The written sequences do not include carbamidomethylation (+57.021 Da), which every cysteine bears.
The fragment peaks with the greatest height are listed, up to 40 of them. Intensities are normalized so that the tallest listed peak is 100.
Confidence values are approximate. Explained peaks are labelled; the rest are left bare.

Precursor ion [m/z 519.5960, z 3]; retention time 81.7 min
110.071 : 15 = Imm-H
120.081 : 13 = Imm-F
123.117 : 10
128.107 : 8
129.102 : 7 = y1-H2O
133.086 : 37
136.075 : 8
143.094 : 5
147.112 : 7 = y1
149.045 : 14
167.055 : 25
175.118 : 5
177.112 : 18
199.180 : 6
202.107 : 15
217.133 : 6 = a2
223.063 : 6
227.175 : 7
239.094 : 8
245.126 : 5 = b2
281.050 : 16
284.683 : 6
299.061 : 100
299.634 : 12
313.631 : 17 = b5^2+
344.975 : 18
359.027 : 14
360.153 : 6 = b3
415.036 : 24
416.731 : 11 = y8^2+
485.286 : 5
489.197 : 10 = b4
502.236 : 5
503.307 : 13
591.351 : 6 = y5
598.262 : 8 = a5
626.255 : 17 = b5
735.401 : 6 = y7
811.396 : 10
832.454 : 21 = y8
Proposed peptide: (+26.02)-FADEHVPGSPFTVK
Probability correct: 85%
Other contenders: something else - 15%
Modified residues: an acetaldehyde adduct on the N-terminus; Intensity explained: 28%; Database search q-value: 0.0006; Protein match: Filamin-B (Flnb, Q80X90); Organism: Mus musculus; Observed mass: 1555.766 Da

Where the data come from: Sample: Mus musculus. Jejunum enterocyte lysates (Triton X-100/NP40); lactose-agarose pull-down with on-bead trypsin/LysC digestion, or Gal3-His Ni-NTA pull-down, SDS-PAGE band, in-gel digestion, StageTip desalting; nanoLC-MS/MS on Q Exactive HF-X or Orbitrap Fusion. Sample conditions: strain: C57BL/6; material: jejunum enterocytes. Protein digestion was performed with trypsin. Fragmentation by HCD.